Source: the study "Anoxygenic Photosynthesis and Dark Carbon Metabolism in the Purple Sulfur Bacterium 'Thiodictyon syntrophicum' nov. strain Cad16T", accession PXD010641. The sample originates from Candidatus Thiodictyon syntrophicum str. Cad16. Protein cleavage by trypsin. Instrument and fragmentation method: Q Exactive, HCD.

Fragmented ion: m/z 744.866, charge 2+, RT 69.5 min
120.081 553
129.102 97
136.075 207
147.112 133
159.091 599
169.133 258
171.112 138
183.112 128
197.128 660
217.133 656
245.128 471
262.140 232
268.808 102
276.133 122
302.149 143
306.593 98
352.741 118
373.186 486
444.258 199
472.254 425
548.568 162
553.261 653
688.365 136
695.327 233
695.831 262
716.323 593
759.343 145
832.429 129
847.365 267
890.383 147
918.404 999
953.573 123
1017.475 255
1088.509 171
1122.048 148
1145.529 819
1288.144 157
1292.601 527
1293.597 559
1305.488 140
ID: VPFGAVAMYGYADK
How sure: near certain, 99%
Other possibilities: n/a
PTMs: none | Share of listed intensity explained: 81% | Bonds covered: 11 of 13 | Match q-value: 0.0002 | Species: Candidatus Thiodictyon | Order not fixed by the main ion series: G10-A12
Labelled peaks: immonium F (120.08) | y1-H2O (129.10) | immonium Y (136.08) | y1 (147.11) | a2 (169.13) | int AV (171.11) | b2 (197.13) | int PF-CO (217.13) | int PF (245.13) | y2 (262.14) | int FGA (276.13) | int PFG (302.15) | int PFGA (373.19) | a5 (444.26) | b5 (472.25) | y5 (553.26) | y13²⁺ (695.33) | y13²⁺ isotope (695.83) | y6 (716.32) | y7 (847.37) | y8 (918.40) | y9 (1017.48) | y10 (1088.51) | y11 (1145.53) | y12 (1292.60) | y12 isotope (1293.60)